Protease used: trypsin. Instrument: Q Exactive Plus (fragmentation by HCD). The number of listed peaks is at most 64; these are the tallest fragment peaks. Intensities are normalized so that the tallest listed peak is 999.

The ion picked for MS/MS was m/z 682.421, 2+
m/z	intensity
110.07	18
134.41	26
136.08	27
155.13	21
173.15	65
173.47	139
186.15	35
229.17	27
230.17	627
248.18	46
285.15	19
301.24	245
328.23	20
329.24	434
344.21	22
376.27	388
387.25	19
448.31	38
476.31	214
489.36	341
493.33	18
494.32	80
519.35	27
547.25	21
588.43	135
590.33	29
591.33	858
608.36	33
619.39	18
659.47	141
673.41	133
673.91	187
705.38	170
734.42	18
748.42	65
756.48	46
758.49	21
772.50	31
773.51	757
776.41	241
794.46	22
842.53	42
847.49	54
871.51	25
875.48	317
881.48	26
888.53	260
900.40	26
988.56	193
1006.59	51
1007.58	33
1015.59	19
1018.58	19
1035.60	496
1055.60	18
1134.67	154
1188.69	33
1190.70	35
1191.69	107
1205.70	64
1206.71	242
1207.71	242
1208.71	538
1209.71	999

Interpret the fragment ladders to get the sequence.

The precursor appears at m/z 682.421 with charge 2+; its neutral mass is 1362.827 Da.

y series | from C-terminus | start H2O + H+ (19.018):
y1 376.27: +357.25 = K(+229.16)
y2 489.36: +113.09 = L/I
y3 588.43: +99.07 = V
y4 659.47: +71.04 = A
y5 773.51: +114.04 = N
y6 888.53: +115.02 = a mass that would fit D
y7 1035.60: +147.07 = F
Step from the last y ion to MH+: 328.23 = V with the terminal +229.16

b fragments, read from the N-terminus, starting with one proton (1.007):
b1 329.24: +328.23 = V with the terminal +229.16
b2 476.31: +147.07 = F
b3 591.33: +115.02 = a mass that would fit D
b4 705.38: +114.05 = N
b5 776.41: +71.03 = A
b6 875.48: +99.07 = V
b7 988.56: +113.08 = L/I
Final b -> MH+ less water: 357.26 = K(+229.16)

Result: [TMT6plex]-VF[115.02]NAVLK[TMT6plex], incomplete where a mass is shown. L is written for L/I.

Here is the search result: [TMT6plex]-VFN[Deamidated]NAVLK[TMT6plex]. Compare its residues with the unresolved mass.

115.02 = N[Deamidated] (calculated 115.027)
The peptide's calculated mass is 1362.828 Da.

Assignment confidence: 99%
Interpreted peaks: 230.17 [cleaved tag], 285.15 [int(NAV)], 301.24 [a1], 329.24 [b1], 376.27 [y1], 387.25 [y5²⁺], 448.31 [a2], 476.31 [b2], 489.36 [y2], 588.43 [y3], 591.33 [b3], 659.47 [y4], 673.41 [precursor-H2O²⁺], 673.91 [precursor-NH3²⁺], 705.38 [b4], 748.42 [a5], 756.48 [y5-NH3], 773.51 [y5], 776.41 [b5], 847.49 [a6], 871.51 [y6-NH3], 875.48 [b6], 888.53 [y6], 988.56 [b7], 1018.58 [y7-NH3], 1035.60 [y7]